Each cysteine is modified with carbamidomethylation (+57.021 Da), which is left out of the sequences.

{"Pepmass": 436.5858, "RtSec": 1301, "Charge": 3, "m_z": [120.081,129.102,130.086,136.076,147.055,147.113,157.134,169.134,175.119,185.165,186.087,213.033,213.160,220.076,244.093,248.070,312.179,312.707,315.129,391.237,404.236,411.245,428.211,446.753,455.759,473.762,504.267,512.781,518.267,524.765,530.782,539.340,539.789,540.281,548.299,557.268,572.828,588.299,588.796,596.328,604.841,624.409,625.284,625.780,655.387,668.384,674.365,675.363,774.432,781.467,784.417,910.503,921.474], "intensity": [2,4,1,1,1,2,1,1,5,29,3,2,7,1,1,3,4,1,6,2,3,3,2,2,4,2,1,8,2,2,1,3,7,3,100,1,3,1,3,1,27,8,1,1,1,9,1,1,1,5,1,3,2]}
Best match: VIANEIEKVHR, 0.99
Modifications: none; Monoisotopic mass: 1306.7357 Da; Error: -0.1 ppm; Bond coverage: 10 of 10
Peaks accounted for: 175.12: y1+, 312.18: y2+, 411.25: y3+, 539.34: y4+, 668.38: y5+, 781.47: y6+, 391.24: y6++, 910.50: y7+, 455.76: y7++, 512.78: y8++, 548.30: y9++, 604.84: y10++, 213.16: b2+, 446.75: y7-H2O++, 504.27: y8-NH3++, 539.79: y9-NH3++, 596.33: y10-NH3++, 185.17: a2+, 186.09: internal AN, 244.09: internal NE, 315.13: internal ANE, 428.21: internal IANE

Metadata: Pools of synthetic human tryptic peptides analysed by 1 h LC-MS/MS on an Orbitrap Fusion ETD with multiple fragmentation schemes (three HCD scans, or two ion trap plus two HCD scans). Experimental condition: run type: standard. Fragment ions were generated by HCD. Material: synthetic peptides.